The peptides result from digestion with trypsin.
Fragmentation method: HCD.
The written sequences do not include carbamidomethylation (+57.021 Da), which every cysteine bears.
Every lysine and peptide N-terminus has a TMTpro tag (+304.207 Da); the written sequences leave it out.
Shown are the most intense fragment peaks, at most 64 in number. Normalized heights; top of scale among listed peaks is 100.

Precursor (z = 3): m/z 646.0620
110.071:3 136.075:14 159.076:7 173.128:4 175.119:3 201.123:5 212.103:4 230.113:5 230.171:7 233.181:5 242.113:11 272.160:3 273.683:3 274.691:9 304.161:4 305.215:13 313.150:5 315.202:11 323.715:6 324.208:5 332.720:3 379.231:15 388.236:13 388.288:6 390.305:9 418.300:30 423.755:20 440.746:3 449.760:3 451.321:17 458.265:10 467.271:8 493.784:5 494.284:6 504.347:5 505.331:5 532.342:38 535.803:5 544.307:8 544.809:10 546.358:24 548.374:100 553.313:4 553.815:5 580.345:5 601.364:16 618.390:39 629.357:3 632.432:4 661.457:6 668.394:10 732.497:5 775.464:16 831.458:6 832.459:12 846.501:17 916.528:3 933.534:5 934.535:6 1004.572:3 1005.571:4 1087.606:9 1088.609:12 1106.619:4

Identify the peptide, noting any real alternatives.
1) LQTQASATVAIPK (confident)

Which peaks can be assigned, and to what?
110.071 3 ?
136.075 14 ?
159.076 7 ?
173.128 4 ?
175.119 3 ?
201.123 5 ?
212.103 4 internal ASA-H2O
230.113 5 internal ASA
230.171 7 ?
233.181 5 ?
242.113 11 ?
272.160 3 internal ATV
273.683 3 ?
274.691 9 y2 2+
304.161 4 ?
305.215 13 tag ion
313.150 5 ?
315.202 11 ?
323.715 6 ?
324.208 5 ?
332.720 3 ?
379.231 15 ?
388.236 13 ?
388.288 6 ?
390.305 9 a1
418.300 30 b1
423.755 20 ?
440.746 3 ?
449.760 3 ?
451.321 17 y1
458.265 10 ?
467.271 8 ?
493.784 5 ?
494.284 6 ?
504.347 5 ?
505.331 5 ?
532.342 38 ?
535.803 5 ?
544.307 8 ?
544.809 10 ?
546.358 24 b2
548.374 100 y2
553.313 4 ?
553.815 5 ?
580.345 5 ?
601.364 16 ?
618.390 39 ?
629.357 3 ?
632.432 4 ?
661.457 6 y3
668.394 10 ?
732.497 5 y4
775.464 16 b4
831.458 6 ?
832.459 12 ?
846.501 17 b5
916.528 3 ?
933.534 5 b6
934.535 6 b6 iso1
1004.572 3 b7
1005.571 4 ?
1087.606 9 b8-H2O
1088.609 12 b8-H2O iso1
1106.619 4 ?

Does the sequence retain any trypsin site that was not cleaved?
Count: 0.

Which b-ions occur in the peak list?
b1, b2, b4, b5, b6 and b7.

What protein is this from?
Vigilin (HDLBP, Q00341), residues 147 to 159.